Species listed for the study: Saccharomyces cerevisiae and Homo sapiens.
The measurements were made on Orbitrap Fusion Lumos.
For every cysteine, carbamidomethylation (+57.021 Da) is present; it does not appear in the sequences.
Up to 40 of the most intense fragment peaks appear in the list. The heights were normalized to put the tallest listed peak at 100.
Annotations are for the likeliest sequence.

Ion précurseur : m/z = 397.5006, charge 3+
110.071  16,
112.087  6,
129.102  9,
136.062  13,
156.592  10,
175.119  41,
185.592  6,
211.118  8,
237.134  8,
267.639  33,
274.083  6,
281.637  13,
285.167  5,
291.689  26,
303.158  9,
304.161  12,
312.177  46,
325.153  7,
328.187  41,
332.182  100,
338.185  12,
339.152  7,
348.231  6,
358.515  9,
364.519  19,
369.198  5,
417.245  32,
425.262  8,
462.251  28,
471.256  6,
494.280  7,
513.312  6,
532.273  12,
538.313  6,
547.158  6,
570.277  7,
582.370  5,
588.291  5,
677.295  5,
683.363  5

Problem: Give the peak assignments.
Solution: 175.12 y1 +R; 312.18 y2 +H; 156.59 y2++; 425.26 y3 +L; 285.17 b3 +AGR; 494.28 y4-H3PO4; 110.07 imm(H); 112.09 imm(R-NH3)

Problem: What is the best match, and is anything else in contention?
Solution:
* AGRS[Phospho]FS[Phospho]LHR: high

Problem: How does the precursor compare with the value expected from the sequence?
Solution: The error is +0.4 ppm, given a calculated m/z of 397.5004.

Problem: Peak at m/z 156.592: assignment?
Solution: At m/z 156.592 the ion is y2++, which denotes the last 2 residues (HR), charge 2+.

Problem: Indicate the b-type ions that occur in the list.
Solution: b3.

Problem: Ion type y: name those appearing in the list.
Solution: y1, y2 and y3.